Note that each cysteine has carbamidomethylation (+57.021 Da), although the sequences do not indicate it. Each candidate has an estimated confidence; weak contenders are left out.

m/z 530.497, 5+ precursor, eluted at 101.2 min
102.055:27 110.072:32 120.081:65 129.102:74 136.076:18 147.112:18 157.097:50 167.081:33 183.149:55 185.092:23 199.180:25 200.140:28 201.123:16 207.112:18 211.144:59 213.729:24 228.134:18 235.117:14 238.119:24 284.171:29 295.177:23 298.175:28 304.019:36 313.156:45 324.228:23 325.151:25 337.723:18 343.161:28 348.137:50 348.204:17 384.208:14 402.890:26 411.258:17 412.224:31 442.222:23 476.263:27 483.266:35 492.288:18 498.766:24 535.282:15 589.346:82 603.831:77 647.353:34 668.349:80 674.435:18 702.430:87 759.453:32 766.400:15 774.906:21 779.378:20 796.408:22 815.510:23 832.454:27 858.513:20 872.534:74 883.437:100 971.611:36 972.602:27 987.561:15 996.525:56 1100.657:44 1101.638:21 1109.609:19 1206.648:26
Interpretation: IPHIQIIGVEPSASPLLSQGQAGAHK (99%)
Modifications: none
Formula: C118H194N34O35
Intensity explained: 73%
Cleavages seen: 19 of 25
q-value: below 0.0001
Source protein: Cysteine synthase (cysK_2, A0AAI8QFI1)
Position in protein: 190-215
Species: Helicobacter cinaedi
Assigned peaks:
102.055	imm(E)
110.072	imm(H)
129.102	y1-18
147.112	y1
157.097	int(GV)
167.081	int(PS-18)
183.149	a2
185.092	int(PS)
201.123	int(LS)
211.144	b2
235.117	int(PH)
284.171	y2
295.177	b5^2
298.175	int(SPL)
324.228	int(PLL)
343.161	int(PSAS)
348.204	b3
402.890	y12^3
411.258	int(SPLL)
412.224	y4
442.222	y9^2
476.263	int(PHIQ)
483.266	y5
498.766	y10^2
589.346	b5
603.831	y12^2
647.353	y13^2
668.349	y7
674.435	a6
702.430	b6
766.400	y16-17^2
774.906	y16^2
779.378	y8-17
796.408	y8
815.510	b7
872.534	b8
883.437	y9
971.611	b9
996.525	y10
1100.657	b10
1109.609	y11
1206.648	y12

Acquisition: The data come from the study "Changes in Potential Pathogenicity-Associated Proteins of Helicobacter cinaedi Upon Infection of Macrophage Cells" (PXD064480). Sample from Helicobacter cinaedi CCUG 18818 = ATCC BAA-847. Sample conditions: strain: ATCC BAA-847. Digestion enzyme: trypsin. MS/MS acquired on Q Exactive HF.